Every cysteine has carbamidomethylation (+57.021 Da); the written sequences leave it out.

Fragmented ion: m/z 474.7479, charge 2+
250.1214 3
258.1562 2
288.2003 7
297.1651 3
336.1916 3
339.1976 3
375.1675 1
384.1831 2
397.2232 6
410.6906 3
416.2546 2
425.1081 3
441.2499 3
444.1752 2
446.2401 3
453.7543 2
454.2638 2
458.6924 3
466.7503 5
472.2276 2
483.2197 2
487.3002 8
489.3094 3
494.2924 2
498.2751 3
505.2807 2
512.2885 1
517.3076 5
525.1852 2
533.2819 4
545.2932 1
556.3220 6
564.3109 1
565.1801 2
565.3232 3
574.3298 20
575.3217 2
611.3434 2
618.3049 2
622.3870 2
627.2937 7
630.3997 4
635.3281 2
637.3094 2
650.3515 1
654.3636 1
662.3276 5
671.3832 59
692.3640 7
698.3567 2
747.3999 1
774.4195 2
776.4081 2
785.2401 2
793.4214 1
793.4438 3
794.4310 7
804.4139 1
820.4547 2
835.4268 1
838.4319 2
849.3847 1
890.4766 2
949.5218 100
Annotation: y(2) +LR = 288.2003; y(3) +Q = 416.2546; y(4) +A = 487.3002; y(5) +S = 574.3298; y(6) +P = 671.3832; y(6)²⁺ = 336.1916; b(3) +NYP = 375.1675; y(5)-H2O = 556.3220; y(6)-NH3 = 654.3636; a(2) = 250.1214
Peptide: NYPSAQLR - 0.99
Mods: none
Chemical formula: C41H65N13O13
Precursor error: -1.3 ppm
Explained intensity: 31%
Bonds covered: 5 of 7
Protein match: 2,3-bisphosphoglycerate-independent phosphoglycerate mutase (gpmI, A5FJ26)
Residues: 38-45
Neutral mass: 947.481 Da

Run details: The sample analysed here came from Flavobacterium johnsoniae. Sample conditions: medium: CYE medium. The digesting enzyme was trypsin. Data acquired on timsTOF Pro.